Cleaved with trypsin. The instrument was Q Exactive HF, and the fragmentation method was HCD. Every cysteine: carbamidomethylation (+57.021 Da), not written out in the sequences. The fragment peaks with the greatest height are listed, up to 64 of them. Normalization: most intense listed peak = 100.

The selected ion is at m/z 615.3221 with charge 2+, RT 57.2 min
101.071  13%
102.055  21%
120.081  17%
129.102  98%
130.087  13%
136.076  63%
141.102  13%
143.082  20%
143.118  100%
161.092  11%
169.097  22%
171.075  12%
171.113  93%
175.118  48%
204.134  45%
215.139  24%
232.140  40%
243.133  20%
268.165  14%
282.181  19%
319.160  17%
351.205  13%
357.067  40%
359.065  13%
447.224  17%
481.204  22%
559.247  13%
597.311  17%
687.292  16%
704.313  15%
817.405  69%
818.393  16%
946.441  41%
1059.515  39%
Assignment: AVLELQEQDGK, very strong
Modified residues: none
Calculated monoisotopic mass: 1228.6299 Da
Precursor error: -0.2 ppm
Bond coverage: 7 of 10
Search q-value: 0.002
Observed mass: 1228.630 Da
Order taken from the database: A1-V2, Q6-E7, G10-K11
Ion assignments:
101.071  13% <immonium Q>
102.055  21% <immonium E>
120.081  17% <?>
129.102  98% <y1-H2O>
130.087  13% <y1-NH3>
136.076  63% <?>
141.102  13% <?>
143.082  20% <?>
143.118  100% <a2>
161.092  11% <?>
169.097  22% <?>
171.075  12% <?>
171.113  93% <b2>
175.118  48% <?>
204.134  45% <y2>
215.139  24% <int(LE-CO)>
232.140  40% <?>
243.133  20% <int(LE)>
268.165  14% <?>
282.181  19% <?>
319.160  17% <y3>
351.205  13% <?>
357.067  40% <?>
359.065  13% <?>
447.224  17% <y4>
481.204  22% <?>
559.247  13% <y5-NH3>
597.311  17% <?>
687.292  16% <y6-NH3>
704.313  15% <y6>
817.405  69% <y7>
818.393  16% <?>
946.441  41% <y8>
1059.515  39% <y9>